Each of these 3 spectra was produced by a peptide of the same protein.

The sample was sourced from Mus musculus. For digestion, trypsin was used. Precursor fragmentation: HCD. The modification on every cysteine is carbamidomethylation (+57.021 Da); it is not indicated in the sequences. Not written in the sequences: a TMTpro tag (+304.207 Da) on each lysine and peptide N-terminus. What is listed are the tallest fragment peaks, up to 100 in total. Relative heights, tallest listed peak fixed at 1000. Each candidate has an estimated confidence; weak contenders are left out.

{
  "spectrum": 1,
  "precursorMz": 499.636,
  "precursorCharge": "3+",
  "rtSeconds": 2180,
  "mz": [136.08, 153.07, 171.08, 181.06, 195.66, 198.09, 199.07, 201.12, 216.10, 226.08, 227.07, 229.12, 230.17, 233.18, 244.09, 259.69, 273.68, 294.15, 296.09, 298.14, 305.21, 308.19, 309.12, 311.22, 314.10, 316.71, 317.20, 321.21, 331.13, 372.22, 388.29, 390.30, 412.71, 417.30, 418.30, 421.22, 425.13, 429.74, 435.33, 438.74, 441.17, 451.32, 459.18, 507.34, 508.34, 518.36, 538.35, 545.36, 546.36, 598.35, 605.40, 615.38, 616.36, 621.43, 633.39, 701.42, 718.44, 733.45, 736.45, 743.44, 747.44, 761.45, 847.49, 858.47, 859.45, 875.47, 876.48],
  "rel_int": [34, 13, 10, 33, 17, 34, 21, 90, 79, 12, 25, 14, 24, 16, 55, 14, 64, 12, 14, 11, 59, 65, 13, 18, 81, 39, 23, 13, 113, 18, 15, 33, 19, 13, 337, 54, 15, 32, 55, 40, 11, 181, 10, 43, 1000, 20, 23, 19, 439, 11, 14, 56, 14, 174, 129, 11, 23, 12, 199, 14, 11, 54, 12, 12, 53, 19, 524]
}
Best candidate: LQSQDLGK
Assignment confidence: 99%
Annotation: 198.09 int QS-H2O; 201.12 int DL-CO; 216.10 int QS; 229.12 int DL; 244.09 int QD; 305.21 whole tag; 311.22 y3(2+); 331.13 int SQD; 390.30 a1; 418.30 b1; 451.32 y1; 459.18 int QSQD; 508.34 y2; 518.36 a2; 546.36 b2; 605.40 a3; 615.38 b3-H2O; 616.36 b3-NH3; 621.43 y3; 633.39 b3; 718.44 y4-H2O; 733.45 a4; 736.45 y4; 743.44 b4-H2O; 761.45 b4; 847.49 y5-NH3; 858.47 b5-H2O; 859.45 b5-NH3; 876.48 b5

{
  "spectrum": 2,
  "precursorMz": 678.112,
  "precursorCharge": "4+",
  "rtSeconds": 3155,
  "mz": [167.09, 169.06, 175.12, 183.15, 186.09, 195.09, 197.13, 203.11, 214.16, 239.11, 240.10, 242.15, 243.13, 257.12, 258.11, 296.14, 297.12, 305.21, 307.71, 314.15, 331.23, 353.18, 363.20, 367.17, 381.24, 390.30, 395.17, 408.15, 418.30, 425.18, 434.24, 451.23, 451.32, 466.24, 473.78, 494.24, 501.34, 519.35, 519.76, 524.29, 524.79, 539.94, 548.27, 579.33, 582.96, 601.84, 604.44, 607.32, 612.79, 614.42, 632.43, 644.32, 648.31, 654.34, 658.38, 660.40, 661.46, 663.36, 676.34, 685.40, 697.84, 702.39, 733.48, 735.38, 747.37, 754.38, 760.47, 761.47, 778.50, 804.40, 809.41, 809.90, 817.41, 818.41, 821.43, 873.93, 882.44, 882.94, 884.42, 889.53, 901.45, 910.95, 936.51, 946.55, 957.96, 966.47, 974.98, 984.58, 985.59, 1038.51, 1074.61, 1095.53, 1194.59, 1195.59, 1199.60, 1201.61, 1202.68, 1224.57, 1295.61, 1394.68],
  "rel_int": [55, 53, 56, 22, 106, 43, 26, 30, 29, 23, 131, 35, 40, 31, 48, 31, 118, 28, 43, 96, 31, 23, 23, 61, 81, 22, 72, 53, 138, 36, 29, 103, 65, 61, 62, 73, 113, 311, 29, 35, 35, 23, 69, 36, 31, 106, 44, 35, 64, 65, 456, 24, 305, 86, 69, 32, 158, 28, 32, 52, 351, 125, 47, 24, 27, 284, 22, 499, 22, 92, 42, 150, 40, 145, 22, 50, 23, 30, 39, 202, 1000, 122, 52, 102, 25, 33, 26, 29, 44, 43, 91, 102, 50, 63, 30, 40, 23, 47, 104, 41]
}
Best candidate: LTLEQGQQLVAEGHPGANQASTR
Assignment confidence: 99%
Annotation: 167.09 int GH-CO; 175.12 y1; 186.09 int QG; 195.09 int GH; 214.16 int QL-CO; 240.10 int EQ-H2O; 242.15 int QL; 243.13 int LE; 257.12 int QQ; 258.11 int EQ; 305.21 whole tag; 314.15 int QGQ; 363.20 y3; 390.30 a1; 395.17 int AEGH; 418.30 b1; 434.24 y4; 451.23 y9(2+); 501.34 b2-H2O; 519.35 b2; 519.76 y10(2+); 548.27 y11(2+); 604.44 a3; 612.79 y12(2+); 614.42 b3-H2O; 632.43 b3; 648.31 y13(2+); 676.34 y6; 697.84 y14(2+); 733.48 a4; 747.37 y7; 754.38 y15(2+); 761.47 b4; 804.40 y8; 809.41 y16-H2O(2+); 809.90 y16-NH3(2+); 818.41 y16(2+); 873.93 y17-NH3(2+); 882.44 y17(2+); 882.94 y17(2+) 13C; 884.42 y9-NH3; 889.53 b5; 901.45 y9; 910.95 y18(2+); 946.55 b6; 966.47 y19-NH3(2+); 974.98 y19(2+); 1038.51 y10; 1074.61 b7; 1095.53 y11; 1224.57 y12; 1295.61 y13; 1394.68 y14

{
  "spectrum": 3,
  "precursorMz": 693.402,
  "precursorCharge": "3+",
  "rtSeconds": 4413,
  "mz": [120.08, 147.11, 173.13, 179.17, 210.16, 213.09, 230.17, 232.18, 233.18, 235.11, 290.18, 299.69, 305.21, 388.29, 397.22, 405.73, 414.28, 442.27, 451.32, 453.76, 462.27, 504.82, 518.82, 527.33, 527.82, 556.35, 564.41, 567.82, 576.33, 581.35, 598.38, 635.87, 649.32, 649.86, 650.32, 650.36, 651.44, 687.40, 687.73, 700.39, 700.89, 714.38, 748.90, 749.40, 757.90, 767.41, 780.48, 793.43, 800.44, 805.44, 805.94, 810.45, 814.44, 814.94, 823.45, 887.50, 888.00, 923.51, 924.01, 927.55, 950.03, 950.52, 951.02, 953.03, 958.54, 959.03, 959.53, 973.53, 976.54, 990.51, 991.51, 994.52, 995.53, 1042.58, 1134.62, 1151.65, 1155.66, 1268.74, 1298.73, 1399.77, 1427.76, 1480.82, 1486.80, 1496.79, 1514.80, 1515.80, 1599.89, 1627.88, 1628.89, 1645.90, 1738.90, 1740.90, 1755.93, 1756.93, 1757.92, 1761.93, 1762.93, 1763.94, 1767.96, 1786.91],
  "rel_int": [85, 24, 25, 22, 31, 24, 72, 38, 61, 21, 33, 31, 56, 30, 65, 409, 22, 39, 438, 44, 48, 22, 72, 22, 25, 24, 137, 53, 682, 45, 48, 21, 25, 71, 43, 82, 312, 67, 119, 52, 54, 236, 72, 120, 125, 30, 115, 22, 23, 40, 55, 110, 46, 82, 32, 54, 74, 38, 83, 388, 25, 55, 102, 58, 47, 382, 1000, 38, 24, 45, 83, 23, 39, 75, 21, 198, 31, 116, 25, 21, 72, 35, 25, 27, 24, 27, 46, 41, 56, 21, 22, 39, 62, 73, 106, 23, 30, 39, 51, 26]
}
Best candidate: HRPDLLDFESLK
Assignment confidence: 99%
Annotation: 120.08 immonium F; 213.09 int PD; 299.69 b2(2+); 305.21 whole tag; 397.22 b4-NH3(2+); 405.73 b4(2+); 414.28 a1; 442.27 b1; 451.32 y1; 453.76 b5-NH3(2+); 462.27 b5(2+); 518.82 b6(2+); 564.41 y2; 567.82 b7-NH3(2+); 576.33 b7(2+); 581.35 b2-NH3; 598.38 b2; 649.86 b8(2+); 650.36 b8(2+) 13C; 651.44 y3; 687.40 precursor-H2O(3+); 687.73 precursor-NH3(3+); 714.38 b9(2+); 748.90 b10-H2O(2+); 749.40 b10-H2O(2+) 13C; 757.90 b10(2+); 780.48 y4; 793.43 b4-NH3; 805.44 b11-H2O(2+); 805.94 b11-H2O(2+) 13C; 810.45 b4; 814.44 b11(2+); 814.94 b11(2+) 13C; 927.55 y5; 1042.58 y6; 1134.62 b7-NH3; 1151.65 b7; 1155.66 y7; 1268.74 y8; 1298.73 b8; 1399.77 a9; 1427.76 b9; 1480.82 y10; 1486.80 a10; 1496.79 b10-H2O; 1514.80 b10; 1515.80 b10 13C; 1599.89 a11; 1627.88 b11; 1628.89 b11 13C

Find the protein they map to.
Spectrin beta chain (Sptbn2, Q68FG2).